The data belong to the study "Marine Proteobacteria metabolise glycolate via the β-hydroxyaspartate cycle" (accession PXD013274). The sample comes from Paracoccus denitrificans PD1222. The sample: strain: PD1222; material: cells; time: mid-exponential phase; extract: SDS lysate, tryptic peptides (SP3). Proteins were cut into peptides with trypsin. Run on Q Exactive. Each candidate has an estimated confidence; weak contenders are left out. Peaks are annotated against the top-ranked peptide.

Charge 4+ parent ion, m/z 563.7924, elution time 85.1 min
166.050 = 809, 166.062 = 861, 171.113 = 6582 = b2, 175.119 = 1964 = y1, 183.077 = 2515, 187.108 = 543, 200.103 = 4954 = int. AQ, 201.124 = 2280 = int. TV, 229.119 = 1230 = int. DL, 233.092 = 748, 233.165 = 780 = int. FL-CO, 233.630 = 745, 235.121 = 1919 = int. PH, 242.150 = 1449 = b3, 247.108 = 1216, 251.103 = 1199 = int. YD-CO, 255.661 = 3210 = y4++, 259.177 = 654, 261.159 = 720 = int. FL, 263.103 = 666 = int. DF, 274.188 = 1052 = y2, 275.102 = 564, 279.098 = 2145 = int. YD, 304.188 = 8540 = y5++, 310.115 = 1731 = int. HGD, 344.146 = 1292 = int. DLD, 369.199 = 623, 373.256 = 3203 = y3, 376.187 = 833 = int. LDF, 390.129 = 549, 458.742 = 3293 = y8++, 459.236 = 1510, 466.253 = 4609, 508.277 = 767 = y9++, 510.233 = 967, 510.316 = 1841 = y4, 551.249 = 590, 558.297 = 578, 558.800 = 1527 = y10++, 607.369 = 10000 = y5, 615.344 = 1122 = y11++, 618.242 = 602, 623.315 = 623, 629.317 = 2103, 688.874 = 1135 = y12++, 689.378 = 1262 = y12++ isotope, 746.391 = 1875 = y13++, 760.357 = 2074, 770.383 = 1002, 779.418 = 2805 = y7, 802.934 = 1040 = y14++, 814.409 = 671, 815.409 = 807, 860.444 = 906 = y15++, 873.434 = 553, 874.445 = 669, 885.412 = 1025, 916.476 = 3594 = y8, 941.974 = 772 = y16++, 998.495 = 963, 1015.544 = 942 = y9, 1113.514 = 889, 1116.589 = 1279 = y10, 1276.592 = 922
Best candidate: GIAQYDLDFLTVHGDPHVVR [99%]
Modifications: none | Calculated mass: 2251.1386 Da | Precursor mass error: +0.9 ppm | Intensity explained: 72% | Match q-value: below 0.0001 | Source protein: Orotidine 5'-phosphate decarboxylase (pyrF, A1AY33) | Observed mass: 2251.140 Da